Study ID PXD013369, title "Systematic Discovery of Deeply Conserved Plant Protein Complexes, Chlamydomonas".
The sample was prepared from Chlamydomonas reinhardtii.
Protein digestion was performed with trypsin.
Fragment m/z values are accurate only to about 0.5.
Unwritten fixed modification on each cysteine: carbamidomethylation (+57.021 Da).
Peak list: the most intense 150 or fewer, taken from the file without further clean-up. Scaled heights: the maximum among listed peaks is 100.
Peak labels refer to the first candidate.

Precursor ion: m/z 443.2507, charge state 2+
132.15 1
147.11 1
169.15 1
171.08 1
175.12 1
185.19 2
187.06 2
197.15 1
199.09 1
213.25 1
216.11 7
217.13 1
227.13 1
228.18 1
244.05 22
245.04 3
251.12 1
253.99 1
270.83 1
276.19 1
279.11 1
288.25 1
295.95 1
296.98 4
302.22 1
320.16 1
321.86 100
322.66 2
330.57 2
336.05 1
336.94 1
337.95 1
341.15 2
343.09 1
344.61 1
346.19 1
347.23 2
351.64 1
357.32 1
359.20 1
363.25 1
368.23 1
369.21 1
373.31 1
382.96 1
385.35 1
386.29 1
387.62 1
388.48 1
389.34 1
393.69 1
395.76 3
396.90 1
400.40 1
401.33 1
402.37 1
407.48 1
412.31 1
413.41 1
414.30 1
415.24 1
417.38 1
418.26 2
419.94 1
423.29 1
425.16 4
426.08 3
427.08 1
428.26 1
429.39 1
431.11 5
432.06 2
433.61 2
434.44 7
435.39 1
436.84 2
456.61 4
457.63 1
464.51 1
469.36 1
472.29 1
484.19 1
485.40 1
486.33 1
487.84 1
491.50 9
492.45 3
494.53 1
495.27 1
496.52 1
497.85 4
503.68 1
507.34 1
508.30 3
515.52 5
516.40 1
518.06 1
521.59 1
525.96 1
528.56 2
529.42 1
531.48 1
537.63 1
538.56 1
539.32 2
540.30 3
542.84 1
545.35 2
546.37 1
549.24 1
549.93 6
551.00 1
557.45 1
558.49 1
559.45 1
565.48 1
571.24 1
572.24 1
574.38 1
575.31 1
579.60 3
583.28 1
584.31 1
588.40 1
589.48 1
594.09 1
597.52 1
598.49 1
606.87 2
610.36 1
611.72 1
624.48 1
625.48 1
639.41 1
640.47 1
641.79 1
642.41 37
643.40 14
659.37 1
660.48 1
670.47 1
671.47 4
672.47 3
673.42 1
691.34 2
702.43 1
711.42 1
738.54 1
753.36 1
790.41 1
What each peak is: a(2)+ at 216.11; b(2)+ at 244.05; y(6)++ at 321.86; y(3)+ at 347.23; parent-H2O++ at 434.44; y(6)+ at 642.41; y(6)+ isotope at 643.40
Candidates, best first:
- GWPVVATR 0.95
Modified residues: none
Molecular formula: C41H64N12O10
Mass error: +0.0 ppm
Matched intensity: 51%
Bonds covered: 2 of 7
Taxon: Chlamydomonas reinhardtii
Precursor neutral mass: 884.487 Da